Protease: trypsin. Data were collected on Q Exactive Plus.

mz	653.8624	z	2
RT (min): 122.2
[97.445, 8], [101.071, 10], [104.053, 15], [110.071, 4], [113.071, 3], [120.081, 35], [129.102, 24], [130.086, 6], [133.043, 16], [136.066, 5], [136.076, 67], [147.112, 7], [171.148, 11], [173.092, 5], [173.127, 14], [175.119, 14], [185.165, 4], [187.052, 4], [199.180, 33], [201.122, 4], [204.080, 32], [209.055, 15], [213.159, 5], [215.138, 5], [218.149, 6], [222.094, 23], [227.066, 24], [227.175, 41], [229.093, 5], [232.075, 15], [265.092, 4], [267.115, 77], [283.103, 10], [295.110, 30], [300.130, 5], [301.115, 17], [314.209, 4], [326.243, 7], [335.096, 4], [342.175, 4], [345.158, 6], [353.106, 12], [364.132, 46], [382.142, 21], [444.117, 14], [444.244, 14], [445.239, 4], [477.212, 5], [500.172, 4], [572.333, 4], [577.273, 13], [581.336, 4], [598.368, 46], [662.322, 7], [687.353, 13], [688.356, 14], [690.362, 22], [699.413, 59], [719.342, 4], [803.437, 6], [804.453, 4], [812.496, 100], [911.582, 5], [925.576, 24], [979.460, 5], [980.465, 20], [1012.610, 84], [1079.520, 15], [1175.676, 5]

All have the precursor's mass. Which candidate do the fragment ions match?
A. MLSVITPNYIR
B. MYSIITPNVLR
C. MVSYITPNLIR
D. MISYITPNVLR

B, that is, MYSIITPNVLR.

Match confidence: 0.99
Interpreted peaks: 104.053 (immonium M); 136.076 (immonium Y); 173.127 (SI-CO internal); 175.119 (y1); 185.165 (VL-CO internal); 199.180 (II-CO internal); 201.122 (SI internal); 213.159 (VL internal); 215.138 (IT internal); 227.175 (II internal); 267.115 (a2); 295.110 (b2); 314.209 (SII internal); 364.132 (b3-H2O); 382.142 (b3); 477.212 (b4-H2O); 581.336 (y5-NH3); 598.368 (y5); 699.413 (y6); 812.496 (y7); 925.576 (y8); 1012.610 (y9); 1175.676 (y10)